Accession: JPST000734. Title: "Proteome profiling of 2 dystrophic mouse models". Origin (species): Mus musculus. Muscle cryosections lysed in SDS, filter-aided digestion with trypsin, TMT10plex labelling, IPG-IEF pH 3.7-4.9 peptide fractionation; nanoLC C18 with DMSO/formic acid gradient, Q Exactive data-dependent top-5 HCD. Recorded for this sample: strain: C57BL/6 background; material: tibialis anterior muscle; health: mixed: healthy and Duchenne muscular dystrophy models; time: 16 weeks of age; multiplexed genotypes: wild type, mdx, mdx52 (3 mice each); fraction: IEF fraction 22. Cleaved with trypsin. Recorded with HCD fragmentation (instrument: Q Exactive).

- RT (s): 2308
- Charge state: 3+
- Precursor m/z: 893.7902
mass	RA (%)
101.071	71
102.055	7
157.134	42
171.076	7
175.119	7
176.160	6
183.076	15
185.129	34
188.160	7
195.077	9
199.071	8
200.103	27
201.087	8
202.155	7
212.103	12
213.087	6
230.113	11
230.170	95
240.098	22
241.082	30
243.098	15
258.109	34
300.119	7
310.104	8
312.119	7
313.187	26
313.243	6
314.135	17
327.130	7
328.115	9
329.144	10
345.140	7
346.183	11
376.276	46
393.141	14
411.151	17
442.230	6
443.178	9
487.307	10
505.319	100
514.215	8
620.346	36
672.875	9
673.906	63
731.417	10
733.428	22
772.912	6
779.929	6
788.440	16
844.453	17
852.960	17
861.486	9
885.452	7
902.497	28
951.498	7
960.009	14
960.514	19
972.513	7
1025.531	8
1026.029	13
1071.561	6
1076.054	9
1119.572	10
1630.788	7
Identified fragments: immonium Q at 101.071, immonium E at 102.055, a2 at 157.134, b2 at 185.129, internal-AQ at 200.103, internal-QE-CO at 230.113, cleaved tag at 230.170, internal-QE-H2O at 240.098, internal-QE at 258.109, b3 at 313.187, internal-QES-H2O at 327.130, internal-AQE at 329.144, internal-QES at 345.140, y1 at 376.276, b4 at 442.230, y2-H2O at 487.307, y2 at 505.319, y3 at 620.346, y7 2+ at 673.906, y8 2+ at 731.417, y4 at 733.428, y9-NH3 2+ at 779.929, y9 2+ at 788.440, y10 2+ at 852.960, y5 at 861.486, y11 2+ at 902.497, y12-NH3 2+ at 951.498, y12 2+ at 960.009, y12 2+ M+1 at 960.514, y6-NH3 at 972.513, y13 2+ at 1025.531, y13 2+ M+1 at 1026.029, y14 2+ at 1076.054, y15 2+ at 1119.572
Top candidate: LAQESTMDVENDK(+229.16)QQLDEK(+229.16)
Match probability: 99%
Modified residues: a TMT 6/10/11-plex tag on K13 and a TMT 6/10/11-plex tag on K19 | Intensity explained: 74% | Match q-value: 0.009 | Source protein: Myosin-1 (Myh1, Q5SX40) | Taxon: Mus musculus | Precursor neutral mass: 2678.349 Da | Residues the ladder does not order: L1-A2, K13-Q14